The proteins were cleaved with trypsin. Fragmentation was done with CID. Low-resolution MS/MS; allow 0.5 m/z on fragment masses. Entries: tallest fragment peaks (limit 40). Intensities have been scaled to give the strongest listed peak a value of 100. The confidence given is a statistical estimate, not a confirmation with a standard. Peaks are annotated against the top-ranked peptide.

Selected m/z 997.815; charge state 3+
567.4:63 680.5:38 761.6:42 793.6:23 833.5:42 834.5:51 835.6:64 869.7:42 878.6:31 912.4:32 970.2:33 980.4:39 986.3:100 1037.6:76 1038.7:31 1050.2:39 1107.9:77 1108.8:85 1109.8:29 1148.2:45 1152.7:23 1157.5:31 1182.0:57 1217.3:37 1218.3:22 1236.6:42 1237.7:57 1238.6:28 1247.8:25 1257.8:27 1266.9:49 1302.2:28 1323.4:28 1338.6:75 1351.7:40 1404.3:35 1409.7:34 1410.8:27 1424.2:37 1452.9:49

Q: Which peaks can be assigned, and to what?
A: y_5 567.4 | y_6 680.5 | y_7 793.6 | b_16²⁺ 878.6 | y_16²⁺ 912.4 | y_9 1037.6 | y_9 iso1 1038.7 | y_18²⁺ 1050.2 | y_19²⁺ 1107.9 | y_10 1108.8 | y_10 iso1 1109.8 | b_11-NH3 1152.7 | y_11 1236.6 | y_21²⁺ 1237.7 | b_24²⁺ 1323.4 | y_24²⁺ 1338.6 | y_12 1351.7 | y_13 1452.9

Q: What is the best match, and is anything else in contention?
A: QGMGSGLFDEFKELTDQADEILGYSIK - firm, 99%

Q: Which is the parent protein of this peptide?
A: Polyketide biosynthesis malonyl CoA-acyl carrier protein transacylase PksC (pksC, O34825), residues 14 to 40.

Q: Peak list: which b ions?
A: b16 and b24.